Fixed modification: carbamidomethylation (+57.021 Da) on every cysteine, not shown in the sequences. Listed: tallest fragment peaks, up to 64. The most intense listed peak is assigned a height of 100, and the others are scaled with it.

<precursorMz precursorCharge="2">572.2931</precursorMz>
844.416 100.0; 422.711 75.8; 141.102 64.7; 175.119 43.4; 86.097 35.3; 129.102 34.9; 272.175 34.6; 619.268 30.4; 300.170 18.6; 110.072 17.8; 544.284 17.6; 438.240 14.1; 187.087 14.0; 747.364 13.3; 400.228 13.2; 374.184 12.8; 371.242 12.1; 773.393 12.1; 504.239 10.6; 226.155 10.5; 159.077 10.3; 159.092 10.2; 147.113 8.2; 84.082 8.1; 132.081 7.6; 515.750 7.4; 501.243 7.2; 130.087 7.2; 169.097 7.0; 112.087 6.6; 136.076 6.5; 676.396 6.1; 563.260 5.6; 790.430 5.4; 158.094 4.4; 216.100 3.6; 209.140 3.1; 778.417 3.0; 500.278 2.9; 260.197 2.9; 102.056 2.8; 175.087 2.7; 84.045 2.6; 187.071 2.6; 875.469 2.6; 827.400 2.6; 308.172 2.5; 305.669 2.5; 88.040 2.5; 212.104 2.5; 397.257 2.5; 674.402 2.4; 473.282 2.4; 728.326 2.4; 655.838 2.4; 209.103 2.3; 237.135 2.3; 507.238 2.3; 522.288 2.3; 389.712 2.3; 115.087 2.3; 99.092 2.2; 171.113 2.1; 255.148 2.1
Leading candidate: LWPKDEAER
Chance of being right: 0.99
Modified residues: none
Precursor mass error: -0.3 ppm
Intensity explained: 56%
Bond coverage: 6 of 8
From protein: Fructose-1,6-bisphosphatase (glpX, Q0RCQ6)
Annotation:
imm(E-H2O)	84.045
imm(K-NH3)	84.082
imm(L/I)	86.097
imm(D)	88.040
imm(E)	102.056
imm(R-NH3)	112.087
y1-NH3	158.094
imm(W)	159.092
y1	175.119
internal-PK	226.155
a2	272.175
b2	300.170
y6++	374.184
y7++	422.711
y4	504.239
y8-NH3++	507.238
y8++	515.750
y5	619.268
y6	747.364
y7	844.416

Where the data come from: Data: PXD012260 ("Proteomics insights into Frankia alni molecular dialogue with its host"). This sample is of Frankia alni ACN14a origin. The proteins underwent trypsin digestion. The experiment used Q Exactive as its mass spectrometer.